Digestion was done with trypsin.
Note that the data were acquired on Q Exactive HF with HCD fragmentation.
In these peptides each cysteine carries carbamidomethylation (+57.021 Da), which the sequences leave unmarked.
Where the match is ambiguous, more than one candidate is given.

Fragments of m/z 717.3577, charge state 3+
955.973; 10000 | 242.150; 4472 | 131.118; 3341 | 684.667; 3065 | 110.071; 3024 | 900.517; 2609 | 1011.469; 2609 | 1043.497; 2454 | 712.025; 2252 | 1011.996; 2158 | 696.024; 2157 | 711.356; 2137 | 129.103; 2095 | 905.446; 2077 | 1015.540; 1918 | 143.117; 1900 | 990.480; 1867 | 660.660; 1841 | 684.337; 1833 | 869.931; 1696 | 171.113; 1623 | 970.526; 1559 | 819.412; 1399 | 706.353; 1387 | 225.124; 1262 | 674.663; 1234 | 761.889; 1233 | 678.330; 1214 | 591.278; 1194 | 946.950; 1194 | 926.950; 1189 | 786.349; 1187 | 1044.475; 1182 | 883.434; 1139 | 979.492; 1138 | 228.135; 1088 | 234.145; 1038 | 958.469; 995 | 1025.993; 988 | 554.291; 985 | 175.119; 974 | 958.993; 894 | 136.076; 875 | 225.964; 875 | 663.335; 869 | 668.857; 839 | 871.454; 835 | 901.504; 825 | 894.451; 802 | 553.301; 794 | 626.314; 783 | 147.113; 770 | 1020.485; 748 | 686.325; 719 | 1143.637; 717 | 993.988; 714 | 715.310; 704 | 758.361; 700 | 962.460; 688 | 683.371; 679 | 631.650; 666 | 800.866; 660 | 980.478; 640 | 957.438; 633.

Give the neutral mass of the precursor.
2149.051 Da, from (m/z − 1.00728) × 3.

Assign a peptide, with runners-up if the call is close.
VAGASEKDIVHSGLAYTM[Oxidation]ER
Confidence in the match: 99%
Alternative assignments: none

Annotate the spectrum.
110.071 [immonium H], 136.076 [immonium Y], 143.117 [a2], 171.113 [b2], 175.119 [y1], 228.135 [b3], 242.150 [int(GLA)], 554.291 [b11++], 626.314 [b13++], 660.660 [y18+++], 684.337 [y19+++], 684.667 [y19+++ isotope], 696.024 [prec-CH4SO+++], 711.356 [prec-H2O+++], 715.310 [y5], 758.361 [b8], 786.349 [y6], 871.454 [b9], 970.526 [b10], 979.492 [y9-CH4SO], 990.480 [y18++], 1025.993 [y19++], 1043.497 [y9]